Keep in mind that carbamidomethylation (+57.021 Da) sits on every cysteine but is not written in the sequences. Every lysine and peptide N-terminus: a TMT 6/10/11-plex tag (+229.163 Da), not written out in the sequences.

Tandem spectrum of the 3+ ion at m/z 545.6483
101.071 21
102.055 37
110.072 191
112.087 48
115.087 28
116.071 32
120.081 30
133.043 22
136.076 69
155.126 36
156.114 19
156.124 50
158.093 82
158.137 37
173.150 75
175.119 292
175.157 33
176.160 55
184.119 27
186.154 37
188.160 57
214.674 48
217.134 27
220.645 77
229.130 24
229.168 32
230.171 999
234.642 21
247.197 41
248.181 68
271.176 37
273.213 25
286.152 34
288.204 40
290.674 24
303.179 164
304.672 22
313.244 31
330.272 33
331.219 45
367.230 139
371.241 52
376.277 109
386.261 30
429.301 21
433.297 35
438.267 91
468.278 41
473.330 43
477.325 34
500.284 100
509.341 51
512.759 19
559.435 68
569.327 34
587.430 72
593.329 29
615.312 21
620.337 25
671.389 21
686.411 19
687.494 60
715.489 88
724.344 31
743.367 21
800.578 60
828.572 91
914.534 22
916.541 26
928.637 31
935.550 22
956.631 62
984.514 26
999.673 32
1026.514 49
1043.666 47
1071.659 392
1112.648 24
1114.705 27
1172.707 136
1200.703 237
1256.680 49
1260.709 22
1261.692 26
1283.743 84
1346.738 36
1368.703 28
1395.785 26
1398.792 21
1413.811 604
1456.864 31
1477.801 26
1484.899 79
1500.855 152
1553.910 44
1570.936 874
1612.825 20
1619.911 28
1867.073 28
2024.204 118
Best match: KQLQDEM(+15.99)LR - firm
PTMs: oxidation on M7
Backbone bonds with an ion: 8 of 8
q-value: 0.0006
From protein: Prelamin-A/C (LMNA, P02545)
Species: Homo sapiens
Neutral mass: 1633.923 Da
Order not shown by the fragments: none
What each peak is:
* 101.071 = Q immonium
* 102.055 = E immonium
* 112.087 = R-NH3 immonium
* 158.093 = y1-NH3
* 175.119 = y1
* 230.171 = whole tag
* 271.176 = y2-NH3
* 288.204 = y2
* 371.241 = y3-CH4SO
* 500.284 = y4-CH4SO
* 559.435 = a1
* 587.430 = b1
* 615.312 = y5-CH4SO
* 687.494 = a2
* 715.489 = b2
* 743.367 = y6-CH4SO
* 800.578 = a3
* 828.572 = b3
* 928.637 = a4
* 956.631 = b4
* 984.514 = y8-CH4SO
* 1043.666 = a5
* 1071.659 = b5
* 1172.707 = a6
* 1200.703 = b6
* 1283.743 = b7-CH4SO

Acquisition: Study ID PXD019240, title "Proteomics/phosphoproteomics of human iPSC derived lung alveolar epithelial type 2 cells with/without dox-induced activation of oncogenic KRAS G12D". Sample from Homo sapiens. The sample: strain: iPSC line with NKX2-1 GFP and SFTPC tdTomato reporters; material: iPSC-derived alveolar epithelial type 2 cells; genotype: doxycycline-inducible KRAS G12D in AAVS1; extract: whole proteome; tmt mix: doxycycline vs vehicle. The proteins were cleaved with trypsin. Instrument for these spectra: Q Exactive HF-X. Fragments with a clear isotope pattern were recalculated as singly charged ions.